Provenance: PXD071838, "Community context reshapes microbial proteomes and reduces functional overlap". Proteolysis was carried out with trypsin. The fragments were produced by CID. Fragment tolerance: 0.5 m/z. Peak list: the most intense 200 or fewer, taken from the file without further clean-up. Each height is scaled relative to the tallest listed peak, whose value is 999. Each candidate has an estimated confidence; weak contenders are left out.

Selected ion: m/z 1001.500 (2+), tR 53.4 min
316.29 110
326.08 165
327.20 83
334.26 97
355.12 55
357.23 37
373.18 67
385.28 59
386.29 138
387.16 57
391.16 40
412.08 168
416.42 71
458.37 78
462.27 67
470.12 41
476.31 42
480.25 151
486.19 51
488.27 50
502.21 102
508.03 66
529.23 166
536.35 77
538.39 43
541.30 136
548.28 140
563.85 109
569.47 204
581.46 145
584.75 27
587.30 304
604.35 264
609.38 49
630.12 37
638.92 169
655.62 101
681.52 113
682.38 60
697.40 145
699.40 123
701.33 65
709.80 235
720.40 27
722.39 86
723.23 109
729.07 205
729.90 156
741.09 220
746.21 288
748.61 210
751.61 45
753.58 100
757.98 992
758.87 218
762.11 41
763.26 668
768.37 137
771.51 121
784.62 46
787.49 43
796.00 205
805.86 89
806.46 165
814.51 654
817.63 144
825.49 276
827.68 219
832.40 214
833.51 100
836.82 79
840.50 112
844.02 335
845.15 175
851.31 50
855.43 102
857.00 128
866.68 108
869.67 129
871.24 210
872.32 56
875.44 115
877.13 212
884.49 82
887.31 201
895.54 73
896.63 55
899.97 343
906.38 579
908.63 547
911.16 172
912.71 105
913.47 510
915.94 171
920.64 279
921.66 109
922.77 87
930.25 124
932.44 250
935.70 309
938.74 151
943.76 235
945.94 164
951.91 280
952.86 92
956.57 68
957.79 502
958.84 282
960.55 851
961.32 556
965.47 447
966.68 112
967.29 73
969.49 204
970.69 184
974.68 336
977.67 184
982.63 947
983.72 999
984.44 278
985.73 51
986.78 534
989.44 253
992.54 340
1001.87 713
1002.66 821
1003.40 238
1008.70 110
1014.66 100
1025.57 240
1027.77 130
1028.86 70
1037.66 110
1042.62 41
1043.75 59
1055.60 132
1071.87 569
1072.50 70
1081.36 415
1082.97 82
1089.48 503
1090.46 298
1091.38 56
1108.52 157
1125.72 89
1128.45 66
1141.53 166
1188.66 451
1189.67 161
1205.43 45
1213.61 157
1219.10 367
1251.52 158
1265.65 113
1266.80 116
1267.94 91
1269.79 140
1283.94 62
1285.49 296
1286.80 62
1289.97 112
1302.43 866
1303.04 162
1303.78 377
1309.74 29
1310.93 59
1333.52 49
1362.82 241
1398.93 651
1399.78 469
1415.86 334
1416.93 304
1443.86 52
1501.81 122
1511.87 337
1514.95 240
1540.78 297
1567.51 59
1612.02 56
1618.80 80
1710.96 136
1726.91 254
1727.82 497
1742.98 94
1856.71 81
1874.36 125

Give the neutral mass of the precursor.
2000.985 Da; that is (m/z − 1.00728) times 2.

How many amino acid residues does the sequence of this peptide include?
19 amino acid residues.

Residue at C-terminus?
Residue: lysine (K).

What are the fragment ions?
391.16: y(3)+ +DEK
462.27: y(4)+ +A
604.35: y(6)+ +AA
832.40: y(8)+ +LD
960.55: y(9)+ +K
1089.48: y(10)+ +E
1188.66: y(11)+ +V
1302.43: y(12)+ +N
1415.86: y(13)+ +I
1514.95: y(14)+ +V
757.98: y(14)++
844.02: y(16)++ +GD
908.63: y(17)++ +E
316.29: b(3)+ +VSE
488.27: b(5)+ +GD
587.30: b(6)+ +V
814.51: b(8)+ +IN
913.47: b(9)+ +V
1042.62: b(10)+ +E
1398.93: b(13)+ +KLD
1540.78: b(15)+ +AA
1726.91: b(17)+ +AD
701.33: y(7)-H2O+
1072.50: y(10)-NH3+
355.12: b(4)-H2O+
470.12: b(5)-H2O+
895.54: b(9)-H2O+
1025.57: b(10)-NH3+
1265.65: b(12)-H2O+
1266.80: b(12)-NH3+
992.54: parent-H2O++
833.51: y(8)+ isotope
1090.46: y(10)+ isotope
1189.67: y(11)+ isotope
1267.94: b(12)-NH3+ isotope
1399.78: b(13)+ isotope
1416.93: y(13)+ isotope

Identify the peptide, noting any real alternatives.
VSEGDVINVEKLDAAADEK
Match probability: 99%

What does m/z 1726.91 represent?
Peak at m/z 1726.91, assigned b(17)+: the first 17 residues (VSEGDVINVEKLDAAAD), charge 1+.

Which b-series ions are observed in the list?
b3, b5, b6, b8, b9, b10, b13, b15 and b17.

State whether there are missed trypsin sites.
1 (after K11).